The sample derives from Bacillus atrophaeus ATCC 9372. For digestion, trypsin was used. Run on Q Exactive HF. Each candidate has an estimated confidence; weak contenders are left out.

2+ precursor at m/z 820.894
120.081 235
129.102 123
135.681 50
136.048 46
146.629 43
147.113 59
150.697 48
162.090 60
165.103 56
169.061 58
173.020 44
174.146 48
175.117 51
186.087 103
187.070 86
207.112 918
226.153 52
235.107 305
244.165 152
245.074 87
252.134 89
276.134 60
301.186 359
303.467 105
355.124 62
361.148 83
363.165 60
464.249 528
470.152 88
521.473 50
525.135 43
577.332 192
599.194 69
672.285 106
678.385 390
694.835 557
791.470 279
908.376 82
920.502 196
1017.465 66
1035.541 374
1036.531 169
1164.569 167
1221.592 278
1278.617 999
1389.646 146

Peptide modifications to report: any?
No, there is none to report.

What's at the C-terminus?
Lysine, i.e. K.

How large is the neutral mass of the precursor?
From (m/z − 1.00728) × 2 we get 1639.773 Da.

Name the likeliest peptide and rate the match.
SFQGGEDELTIYGPK
ID confidence: confident, 99%

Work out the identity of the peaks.
imm F 120.081, y1-H2O 129.102, y1 147.113, internal GE-H2O 169.061, internal QG 186.087, internal GE 187.070, a2 207.112, y2-H2O 226.153, b2 235.107, y2 244.165, internal ED 245.074, internal FQ 276.134, y3 301.186, b3 363.165, y4 464.249, y5 577.332, y6 678.385, y13-H2O(2+) 694.835, y7 791.470, y8 920.502, y9 1035.541, y10 1164.569, y11 1221.592, y12 1278.617, y13-NH3 1389.646

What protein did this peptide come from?
Ribonuclease Z (rnz, A0ABM5LYM2), residues 80 to 94.

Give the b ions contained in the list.
b2 and b3.